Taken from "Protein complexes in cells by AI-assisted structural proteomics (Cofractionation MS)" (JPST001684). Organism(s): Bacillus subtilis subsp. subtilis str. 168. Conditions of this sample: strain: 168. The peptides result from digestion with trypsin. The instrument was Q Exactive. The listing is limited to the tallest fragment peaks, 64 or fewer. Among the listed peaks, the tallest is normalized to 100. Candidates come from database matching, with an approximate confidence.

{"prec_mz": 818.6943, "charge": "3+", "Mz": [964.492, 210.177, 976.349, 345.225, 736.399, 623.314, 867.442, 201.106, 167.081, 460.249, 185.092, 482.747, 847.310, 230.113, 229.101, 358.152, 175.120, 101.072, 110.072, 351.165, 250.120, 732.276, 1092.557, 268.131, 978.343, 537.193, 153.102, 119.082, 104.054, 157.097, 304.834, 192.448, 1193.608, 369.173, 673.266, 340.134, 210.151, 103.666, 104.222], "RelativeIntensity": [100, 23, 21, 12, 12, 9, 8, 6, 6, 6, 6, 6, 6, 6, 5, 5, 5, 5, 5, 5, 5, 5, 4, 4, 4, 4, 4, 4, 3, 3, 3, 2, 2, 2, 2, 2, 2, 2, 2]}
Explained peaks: 175.120: y1+, 345.225: y3+, 460.249: y4+, 623.314: y5+, 736.399: y6+, 867.442: y7+, 964.492: y8+, 482.747: y8++, 1092.557: y9+, 1193.608: y10+, 358.152: b3+, 732.276: b6+, 847.310: b7+, 976.349: b8+, 340.134: b3-H2O+, 673.266: b12-NH3++, 157.097: int(PS-CO), 167.081: int(PS-H2O), 185.092: int(PS), 201.106: int(PM-CO), 229.101: int(PM), 230.113: int(TQ), 101.072: immonium Q, 104.054: immonium M, 110.072: immonium H
Proposed sequence: YGHNEMDEPSTTQPMLYDAVR
Confidence: 99%
Close rivals: none
PTMs: none | Chemical formula: C104H156N28O37S2 | Theoretical neutral mass: 2453.0628 Da | Share of listed intensity explained: 80% | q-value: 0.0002 | From protein: 2-oxoglutarate dehydrogenase E1 component (odhA, P23129) | Measured neutral mass: 2453.061 Da